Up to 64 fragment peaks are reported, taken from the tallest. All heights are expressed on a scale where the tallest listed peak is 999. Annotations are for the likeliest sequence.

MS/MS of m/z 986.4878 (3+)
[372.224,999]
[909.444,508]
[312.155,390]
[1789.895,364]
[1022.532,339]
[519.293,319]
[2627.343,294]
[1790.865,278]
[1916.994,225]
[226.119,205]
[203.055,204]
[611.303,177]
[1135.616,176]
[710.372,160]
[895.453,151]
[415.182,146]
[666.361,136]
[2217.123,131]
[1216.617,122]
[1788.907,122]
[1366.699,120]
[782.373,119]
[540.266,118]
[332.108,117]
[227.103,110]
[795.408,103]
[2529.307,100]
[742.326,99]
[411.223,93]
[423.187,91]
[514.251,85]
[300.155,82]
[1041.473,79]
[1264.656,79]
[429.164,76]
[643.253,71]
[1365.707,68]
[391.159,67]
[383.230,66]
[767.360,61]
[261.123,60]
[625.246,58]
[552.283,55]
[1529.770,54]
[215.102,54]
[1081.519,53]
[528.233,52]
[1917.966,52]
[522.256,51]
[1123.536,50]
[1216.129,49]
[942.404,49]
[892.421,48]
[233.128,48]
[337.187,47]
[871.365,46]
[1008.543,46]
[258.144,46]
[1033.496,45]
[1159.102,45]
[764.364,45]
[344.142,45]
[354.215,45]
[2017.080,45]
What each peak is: 215.10 VD internal | 226.12 PQ internal | 227.10 EP internal | 233.13 PY-CO internal | 258.14 y2-NH3 | 261.12 PY internal | 300.16 VEA internal | 312.16 PVD internal | 332.11 b3 | 354.22 y3-H2O | 372.22 y3 | 391.16 NEF internal | 411.22 PVDV internal | 415.18 DVEA internal | 429.16 b4 | 519.29 y4 | 528.23 b5 | 540.27 PVDVE internal | 552.28 KPYY internal | 611.30 PVDVEA internal | 625.25 b6-H2O | 643.25 b6 | 666.36 y5 | 742.33 b7 | 767.36 PYYTEL internal | 795.41 y6 | 871.37 b8 | 892.42 y7-NH3 | 909.44 y7 | 942.40 b9 | 1008.54 y16^2 | 1022.53 y8 | 1041.47 b10 | 1135.62 y9 | 1264.66 y10 | 1365.71 y11 | 1788.91 y14 | 1916.99 y15 | 2529.31 y21
Top hit: SDEPVDVEAVKPYYTELINEFFPQK
Probability: 0.99
Mods: none | Formula: C137H201N29O44 | Bond coverage: 18 of 24 | Protein: Inositol oxygenase (SMACR_07955, A0A8S8ZPM4) | Protein positions: 322-346 | Species: Sordaria macrospora | Precursor neutral mass: 2956.442 Da | Stretches of unproven order: S1-E3, P12-Y14, P23-K25

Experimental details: The sample was prepared from Sordaria macrospora. Proteolysis: trypsin.